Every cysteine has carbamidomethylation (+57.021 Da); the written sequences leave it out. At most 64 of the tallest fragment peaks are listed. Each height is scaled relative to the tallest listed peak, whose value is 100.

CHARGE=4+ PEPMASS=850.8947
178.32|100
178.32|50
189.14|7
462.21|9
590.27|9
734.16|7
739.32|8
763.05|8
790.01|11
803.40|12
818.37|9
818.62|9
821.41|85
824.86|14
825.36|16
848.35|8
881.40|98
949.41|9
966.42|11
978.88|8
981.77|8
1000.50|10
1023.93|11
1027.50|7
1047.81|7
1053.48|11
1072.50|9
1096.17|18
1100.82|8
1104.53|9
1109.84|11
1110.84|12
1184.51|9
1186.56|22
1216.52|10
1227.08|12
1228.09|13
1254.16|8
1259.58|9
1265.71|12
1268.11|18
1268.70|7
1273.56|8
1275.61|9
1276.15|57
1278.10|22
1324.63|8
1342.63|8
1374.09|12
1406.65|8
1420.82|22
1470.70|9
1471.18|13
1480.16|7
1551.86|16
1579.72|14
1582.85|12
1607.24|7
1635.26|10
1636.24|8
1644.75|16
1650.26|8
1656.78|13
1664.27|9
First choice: GNSWQEETRPGCGATEPGDCPKLDSLVAQQL
Certainty: 99%
Modified residues: only the fixed ones
Elemental formula: C141H222N42O52S2
Monoisotopic mass: 3399.5460 Da
Mass error: +1.1 ppm
Explained intensity: 23%
Bonds covered: 15 of 30
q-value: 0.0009
Organism: Homo sapiens
Neutral mass: 3399.550 Da
Stretches of unproven order: S3-W4, R9-G11, C12-T15, E16-G18, C20-K22, L23-S25, L26-V27, A28-Q29
Matched peaks:
m/z 1227.08: z23++
m/z 1406.65: z26++
m/z 1470.70: z27++
m/z 1607.24: z29++
m/z 1664.27: z30++
m/z 1109.84: z30+++
m/z 1047.81: b29+++
m/z 462.21: c4
m/z 590.27: c5
m/z 848.35: c7
m/z 949.41: c8
m/z 1259.58: c11
m/z 824.86: c15++
m/z 966.42: c18++
m/z 1023.93: c19++
m/z 1216.52: c22++
m/z 1374.09: c25++
m/z 1480.16: c27++
m/z 1579.72: c29++
m/z 1053.48: c29+++
m/z 1096.17: c30+++
m/z 825.36: c15++ isotope

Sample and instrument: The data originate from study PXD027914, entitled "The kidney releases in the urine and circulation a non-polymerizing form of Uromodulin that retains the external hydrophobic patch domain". The sample analysed here came from Homo sapiens. Sample details: method: Orbitrap Fusion Lumos, chymotrypsin digest, EThcD. The peptides result from digestion with chymotrypsin. Fragmentation technique: EThcD.